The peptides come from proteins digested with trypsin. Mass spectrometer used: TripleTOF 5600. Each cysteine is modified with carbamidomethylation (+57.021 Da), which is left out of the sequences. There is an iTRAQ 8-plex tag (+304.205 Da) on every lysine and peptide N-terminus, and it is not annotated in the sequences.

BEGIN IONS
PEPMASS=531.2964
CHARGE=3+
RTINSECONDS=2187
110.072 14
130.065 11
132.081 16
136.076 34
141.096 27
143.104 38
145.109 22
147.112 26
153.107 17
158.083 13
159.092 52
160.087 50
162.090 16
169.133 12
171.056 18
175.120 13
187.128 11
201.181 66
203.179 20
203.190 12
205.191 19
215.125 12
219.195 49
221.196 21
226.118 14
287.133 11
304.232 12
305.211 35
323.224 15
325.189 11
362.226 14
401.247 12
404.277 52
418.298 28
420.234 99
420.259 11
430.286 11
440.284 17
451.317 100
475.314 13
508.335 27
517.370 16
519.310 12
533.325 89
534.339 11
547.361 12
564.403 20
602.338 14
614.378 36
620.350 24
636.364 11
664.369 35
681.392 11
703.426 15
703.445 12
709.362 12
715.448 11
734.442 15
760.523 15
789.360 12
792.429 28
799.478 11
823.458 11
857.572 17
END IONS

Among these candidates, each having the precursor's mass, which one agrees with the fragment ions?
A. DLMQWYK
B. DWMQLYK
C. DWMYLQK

DLMQWYK, candidate A. b and y ions matched in the spectrum: 6 for A, 3 for B and 2 for C.

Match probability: 98%
Matched peaks: 136.076 -> Imm-Y, 159.092 -> Imm-W, 305.211 -> cleaved tag, 420.234 -> b1, 451.317 -> y1, 533.325 -> b2, 614.378 -> y2, 636.364 -> a3, 664.369 -> b3, 792.429 -> b4